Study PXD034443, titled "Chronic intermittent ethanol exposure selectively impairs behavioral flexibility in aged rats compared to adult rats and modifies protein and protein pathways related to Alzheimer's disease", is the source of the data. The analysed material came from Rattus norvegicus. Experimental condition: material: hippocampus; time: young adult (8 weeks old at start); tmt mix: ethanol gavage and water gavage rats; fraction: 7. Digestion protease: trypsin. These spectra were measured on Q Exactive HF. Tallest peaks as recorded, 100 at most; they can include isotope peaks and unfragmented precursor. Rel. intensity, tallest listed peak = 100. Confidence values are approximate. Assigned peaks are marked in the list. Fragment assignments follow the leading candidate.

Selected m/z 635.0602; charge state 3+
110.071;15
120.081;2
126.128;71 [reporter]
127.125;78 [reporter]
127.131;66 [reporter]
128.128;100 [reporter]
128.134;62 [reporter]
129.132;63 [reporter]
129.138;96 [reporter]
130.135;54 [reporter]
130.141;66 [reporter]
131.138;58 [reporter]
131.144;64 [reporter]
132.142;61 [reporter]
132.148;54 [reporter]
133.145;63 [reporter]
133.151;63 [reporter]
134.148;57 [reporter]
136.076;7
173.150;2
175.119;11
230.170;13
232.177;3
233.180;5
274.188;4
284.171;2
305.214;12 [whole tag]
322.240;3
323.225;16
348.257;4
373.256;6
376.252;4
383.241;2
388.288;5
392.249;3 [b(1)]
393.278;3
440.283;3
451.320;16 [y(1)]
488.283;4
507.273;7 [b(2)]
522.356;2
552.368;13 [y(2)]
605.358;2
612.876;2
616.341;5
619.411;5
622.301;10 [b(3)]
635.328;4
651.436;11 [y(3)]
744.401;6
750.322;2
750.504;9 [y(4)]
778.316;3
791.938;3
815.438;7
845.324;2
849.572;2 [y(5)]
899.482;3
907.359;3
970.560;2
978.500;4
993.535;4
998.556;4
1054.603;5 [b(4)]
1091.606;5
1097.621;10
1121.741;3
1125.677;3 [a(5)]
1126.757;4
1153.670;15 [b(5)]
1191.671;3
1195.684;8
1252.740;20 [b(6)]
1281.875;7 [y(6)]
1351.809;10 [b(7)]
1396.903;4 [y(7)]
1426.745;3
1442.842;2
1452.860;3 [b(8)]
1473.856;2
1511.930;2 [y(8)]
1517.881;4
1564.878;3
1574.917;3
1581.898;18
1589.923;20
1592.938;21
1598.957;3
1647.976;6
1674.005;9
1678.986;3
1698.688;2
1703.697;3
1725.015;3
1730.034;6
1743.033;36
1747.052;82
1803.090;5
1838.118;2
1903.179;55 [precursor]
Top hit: (+304.21)-SDDK(+304.21)VVVTK(+304.21)
Reliability: very high
Theoretical neutral mass: 1902.1608 Da | Bond coverage: 8 of 8 | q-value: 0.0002 | From protein: Neurofilament medium polypeptide (Nefm, P12839) | Protein positions: 778-786 | Species: Rattus norvegicus | Residues whose order the peaks leave open: none